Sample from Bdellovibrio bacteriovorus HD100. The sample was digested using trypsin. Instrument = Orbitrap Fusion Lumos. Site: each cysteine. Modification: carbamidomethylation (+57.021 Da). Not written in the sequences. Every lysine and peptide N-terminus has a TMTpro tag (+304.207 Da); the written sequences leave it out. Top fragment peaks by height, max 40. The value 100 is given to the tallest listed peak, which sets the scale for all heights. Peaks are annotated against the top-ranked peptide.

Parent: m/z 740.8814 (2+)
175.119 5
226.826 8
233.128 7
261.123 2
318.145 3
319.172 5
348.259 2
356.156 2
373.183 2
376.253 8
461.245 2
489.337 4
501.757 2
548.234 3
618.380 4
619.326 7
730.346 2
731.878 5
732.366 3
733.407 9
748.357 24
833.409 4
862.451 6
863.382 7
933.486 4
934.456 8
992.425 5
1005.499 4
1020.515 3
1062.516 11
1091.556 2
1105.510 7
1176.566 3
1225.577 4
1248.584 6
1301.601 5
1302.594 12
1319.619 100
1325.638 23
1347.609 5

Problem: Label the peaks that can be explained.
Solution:
- 748.357: y7
- 733.407: b4
- 376.253: b1
- 619.326: y6
- 863.382: y8
- 1105.510: y10
- 862.451: b5
- 175.119: y1
- 731.878: prec-18(2+)
- 992.425: y9
- 933.486: b6
- 489.337: b2
- 618.380: b3
- 732.366: prec-17(2+)
- 1020.515: b7
- 1091.556: b8
- 373.183: y3-17
- 461.245: y4
- 730.346: y7-18
- 348.259: a1

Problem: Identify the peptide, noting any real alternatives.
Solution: AIEDEASASQR
Conf.: high

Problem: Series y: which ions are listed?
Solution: y1, y4, y6, y7, y8, y9 and y10.